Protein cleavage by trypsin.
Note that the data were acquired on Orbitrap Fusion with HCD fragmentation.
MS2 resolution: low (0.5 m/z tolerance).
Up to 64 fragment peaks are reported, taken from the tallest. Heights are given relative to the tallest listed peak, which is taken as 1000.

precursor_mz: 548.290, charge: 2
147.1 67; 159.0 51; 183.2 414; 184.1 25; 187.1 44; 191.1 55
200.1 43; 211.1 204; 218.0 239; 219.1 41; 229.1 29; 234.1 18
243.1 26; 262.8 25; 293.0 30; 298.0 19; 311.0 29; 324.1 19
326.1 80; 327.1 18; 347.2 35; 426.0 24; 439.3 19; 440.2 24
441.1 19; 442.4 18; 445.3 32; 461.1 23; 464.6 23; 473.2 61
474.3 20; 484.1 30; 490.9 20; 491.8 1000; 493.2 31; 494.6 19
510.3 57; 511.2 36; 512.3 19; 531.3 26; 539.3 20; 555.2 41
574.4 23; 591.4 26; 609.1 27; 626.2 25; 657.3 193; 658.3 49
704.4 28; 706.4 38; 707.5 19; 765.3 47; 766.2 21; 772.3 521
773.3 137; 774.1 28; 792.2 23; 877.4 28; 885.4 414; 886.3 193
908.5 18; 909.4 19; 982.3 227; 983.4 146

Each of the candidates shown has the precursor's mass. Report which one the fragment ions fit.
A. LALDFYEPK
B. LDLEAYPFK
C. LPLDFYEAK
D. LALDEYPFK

C fits best. The matched b and y ions number 4 for A, 4 for B, 12 for C and 4 for D.

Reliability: 99%
Peaks accounted for: y1 at 147.1, a2 at 183.2, y2-H2O at 200.1, b2 at 211.1, y2 at 218.0, y3 at 347.2, y8²⁺ at 491.8, y4-NH3 at 493.2, y4 at 510.3, y5 at 657.3, y5 13C at 658.3, y6 at 772.3, y6 13C at 773.3, y7 at 885.4, y7 13C at 886.3, y8 at 982.3, y8 13C at 983.4